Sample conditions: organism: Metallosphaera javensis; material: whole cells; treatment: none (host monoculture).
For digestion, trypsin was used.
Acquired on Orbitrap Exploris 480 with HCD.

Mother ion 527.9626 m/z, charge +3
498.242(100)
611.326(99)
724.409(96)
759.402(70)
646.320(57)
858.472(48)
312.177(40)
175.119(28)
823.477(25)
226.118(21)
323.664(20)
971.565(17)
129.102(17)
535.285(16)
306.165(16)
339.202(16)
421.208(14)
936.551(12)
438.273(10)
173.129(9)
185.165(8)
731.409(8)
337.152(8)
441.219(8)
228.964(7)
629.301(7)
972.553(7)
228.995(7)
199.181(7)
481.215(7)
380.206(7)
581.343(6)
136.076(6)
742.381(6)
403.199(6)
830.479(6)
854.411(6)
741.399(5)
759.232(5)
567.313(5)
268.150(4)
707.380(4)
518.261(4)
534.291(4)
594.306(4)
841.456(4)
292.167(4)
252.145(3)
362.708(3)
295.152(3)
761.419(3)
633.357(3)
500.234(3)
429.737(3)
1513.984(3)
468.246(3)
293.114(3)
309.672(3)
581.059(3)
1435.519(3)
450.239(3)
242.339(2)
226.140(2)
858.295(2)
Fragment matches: y4+ = 498.242, y5+ = 611.326, y6+ = 724.409, b6+ = 759.402, b5+ = 646.320, b7+ = 858.472, y2+ = 312.177, y1+ = 175.119, y7+ = 823.477, int PQ = 226.118, b5++ = 323.664, y5++ = 306.165, int PQL = 339.202, b3+ = 421.208, int PQLV = 438.273, a6+ = 731.409, y3+ = 441.219, y4-NH3+ = 481.215, b6++ = 380.206, y10++ = 581.343, Y immonium = 136.076, b6-NH3+ = 742.381, b3-H2O+ = 403.199, a7+ = 830.479, b6-H2O+ = 741.399, y6-NH3+ = 707.380, b4+ = 518.261, b2+ = 292.167, y6++ = 362.708, y2-NH3+ = 295.152, b7++ = 429.737, int EPQL = 468.246, int YE = 293.114
Putative peptide: KYEPQLVILGEHR
Assignment confidence: 0.99
Mods: none
Formula: C72H116N20O20
Calculated monoisotopic mass: 1580.8675 Da
Explained intensity: 80%
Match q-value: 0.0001